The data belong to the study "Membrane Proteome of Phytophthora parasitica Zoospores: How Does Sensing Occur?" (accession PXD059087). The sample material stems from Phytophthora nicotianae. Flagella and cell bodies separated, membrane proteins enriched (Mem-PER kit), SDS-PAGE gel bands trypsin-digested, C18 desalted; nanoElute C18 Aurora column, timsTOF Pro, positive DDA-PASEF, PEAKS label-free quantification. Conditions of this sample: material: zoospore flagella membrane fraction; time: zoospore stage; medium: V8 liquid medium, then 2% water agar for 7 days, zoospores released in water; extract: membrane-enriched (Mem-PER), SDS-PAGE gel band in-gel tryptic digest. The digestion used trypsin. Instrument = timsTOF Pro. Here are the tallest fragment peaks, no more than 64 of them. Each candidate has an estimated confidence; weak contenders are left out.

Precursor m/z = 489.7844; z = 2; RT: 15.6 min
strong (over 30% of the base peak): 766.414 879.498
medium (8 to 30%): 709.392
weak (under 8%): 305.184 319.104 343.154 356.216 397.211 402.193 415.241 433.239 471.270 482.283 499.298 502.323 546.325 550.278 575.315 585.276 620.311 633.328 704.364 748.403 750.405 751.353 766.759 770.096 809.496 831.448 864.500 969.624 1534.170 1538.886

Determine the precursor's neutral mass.
Evaluating 2 × (m/z − 1.00728) gives 977.554 Da.

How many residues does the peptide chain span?
Its length is 9 residues.

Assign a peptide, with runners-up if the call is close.
VLGYIQSAK 99%

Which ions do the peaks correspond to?
305.184 y3 +SAK
709.392 y6 +YIQ
766.414 y7 +G
879.498 y8 +L
748.403 y7-H2O
415.241 b4-H2O